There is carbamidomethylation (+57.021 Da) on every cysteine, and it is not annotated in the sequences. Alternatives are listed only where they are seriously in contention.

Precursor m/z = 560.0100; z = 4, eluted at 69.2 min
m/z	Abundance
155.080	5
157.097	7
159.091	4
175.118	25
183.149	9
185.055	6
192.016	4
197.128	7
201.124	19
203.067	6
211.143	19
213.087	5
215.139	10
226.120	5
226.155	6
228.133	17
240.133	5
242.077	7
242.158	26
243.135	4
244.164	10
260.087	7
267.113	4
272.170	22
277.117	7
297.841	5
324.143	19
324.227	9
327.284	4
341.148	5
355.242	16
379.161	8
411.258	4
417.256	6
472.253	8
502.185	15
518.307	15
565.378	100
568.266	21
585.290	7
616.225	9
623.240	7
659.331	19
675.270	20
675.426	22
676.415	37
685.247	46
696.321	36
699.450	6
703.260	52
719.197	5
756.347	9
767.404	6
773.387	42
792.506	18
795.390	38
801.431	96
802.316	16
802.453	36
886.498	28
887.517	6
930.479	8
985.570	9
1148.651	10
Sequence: DRDDNSVVGSDFEPWTNKR
Estimated confidence: 90%
Other possibilities: none found
Modified residues: none; Molecular formula: C94H141N29O35; Calculated monoisotopic mass: 2236.0145 Da; Mass error: -1.6 ppm; Intensity explained: 29%; Cleavages seen: 8 of 18; Source protein: VPS35 endosomal protein-sorting factor-like (VPS35L, Q7Z3J2); Position in protein: 103-121; Species: Homo sapiens
Labelled peaks: 159.091: W immonium, 175.118: y1, 242.077: internal-GSD-H2O, 260.087: internal-GSD, 417.256: y3, 502.185: b4, 518.307: y4, 616.225: b5, 675.270: a6, 685.247: b6-H2O, 703.260: b6, 801.431: y6, 930.479: y7

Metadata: The sample was taken from Homo sapiens. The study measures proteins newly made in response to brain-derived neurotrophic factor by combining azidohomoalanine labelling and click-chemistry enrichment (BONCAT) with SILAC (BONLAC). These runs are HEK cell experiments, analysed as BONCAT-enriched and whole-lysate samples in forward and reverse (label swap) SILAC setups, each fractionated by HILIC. The sample: material: cultured cells; fraction: HILIC fraction 13. Peptides were generated by digestion with trypsin. Note that fragmentation was by HCD.